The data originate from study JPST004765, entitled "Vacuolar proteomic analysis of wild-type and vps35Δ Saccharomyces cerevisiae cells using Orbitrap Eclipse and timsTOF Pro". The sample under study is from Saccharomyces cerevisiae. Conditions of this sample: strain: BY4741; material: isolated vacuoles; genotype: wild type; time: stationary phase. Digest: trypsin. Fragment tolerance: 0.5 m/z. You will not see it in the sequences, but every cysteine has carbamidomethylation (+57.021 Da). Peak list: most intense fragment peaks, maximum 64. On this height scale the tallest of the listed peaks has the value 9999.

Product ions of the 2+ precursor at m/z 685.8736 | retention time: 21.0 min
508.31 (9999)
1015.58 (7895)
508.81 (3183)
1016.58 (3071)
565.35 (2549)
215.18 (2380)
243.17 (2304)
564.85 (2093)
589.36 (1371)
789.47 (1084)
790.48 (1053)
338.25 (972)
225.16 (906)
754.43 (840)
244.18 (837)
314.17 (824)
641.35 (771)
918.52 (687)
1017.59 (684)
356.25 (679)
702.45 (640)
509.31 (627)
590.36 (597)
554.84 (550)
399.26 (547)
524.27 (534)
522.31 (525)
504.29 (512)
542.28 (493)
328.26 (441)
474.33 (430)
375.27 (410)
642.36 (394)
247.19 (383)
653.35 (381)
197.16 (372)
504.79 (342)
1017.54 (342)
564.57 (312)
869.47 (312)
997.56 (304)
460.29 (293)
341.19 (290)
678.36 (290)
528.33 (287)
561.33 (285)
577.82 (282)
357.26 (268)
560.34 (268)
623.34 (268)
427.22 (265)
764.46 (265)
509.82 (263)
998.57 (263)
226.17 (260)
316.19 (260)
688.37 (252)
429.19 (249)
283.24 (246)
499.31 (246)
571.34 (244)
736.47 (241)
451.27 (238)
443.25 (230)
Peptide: ELLPESIDVLDK
Certainty: secure, 99%
PTMs: none | Intensity explained: 65% | Cleavages seen: 8 of 11 | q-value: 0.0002 | Protein's organism: Saccharomyces cerevisiae
Marked peaks: 215.18 a_2 | 225.16 b_2-H2O | 243.17 b_2 | 328.26 a_3 | 338.25 b_3-H2O | 356.25 b_3 | 375.27 y_3 | 474.33 y_4 | 508.31 y_9^2+ | 564.85 y_10^2+ | 571.34 y_5-H2O | 589.36 y_5 | 590.36 y_5 isotope | 641.35 a_6 | 702.45 y_6 | 754.43 a_7 | 764.46 b_7-H2O | 789.47 y_7 | 869.47 a_8 | 918.52 y_8 | 997.56 y_9-H2O | 1015.58 y_9 | 1016.58 y_9 isotope